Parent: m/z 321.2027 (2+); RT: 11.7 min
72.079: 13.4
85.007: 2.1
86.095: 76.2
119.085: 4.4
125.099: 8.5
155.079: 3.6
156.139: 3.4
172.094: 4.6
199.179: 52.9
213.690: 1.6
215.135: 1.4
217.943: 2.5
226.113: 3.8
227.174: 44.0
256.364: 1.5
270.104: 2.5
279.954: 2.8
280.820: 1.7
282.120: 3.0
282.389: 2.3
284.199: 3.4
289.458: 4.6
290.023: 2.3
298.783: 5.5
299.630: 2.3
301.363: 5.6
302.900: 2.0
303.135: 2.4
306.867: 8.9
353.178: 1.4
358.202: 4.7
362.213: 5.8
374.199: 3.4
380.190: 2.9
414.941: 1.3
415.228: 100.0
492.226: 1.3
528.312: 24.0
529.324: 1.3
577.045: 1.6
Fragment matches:
m/z 358.20: y4
m/z 415.23: y5
m/z 528.31: y6
m/z 227.17: b2
m/z 284.20: b3
m/z 199.18: a2
m/z 86.10: immonium L/I
Assignment: IIGPGGK
Match confidence: low, 55%
Observed mass: 640.391 Da

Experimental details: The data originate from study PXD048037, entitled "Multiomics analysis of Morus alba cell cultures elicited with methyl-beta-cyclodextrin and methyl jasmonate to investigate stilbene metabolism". The material is from Morus alba. Recorded for this sample: material: suspension culture cells; extract: total protein, phenol extraction, tryptic digest; treatment: control (unelicited); time: 72 h. Digestion: trypsin. Instrument: 6550 iFunnel Q-TOF LC/MS; fragmentation: CID.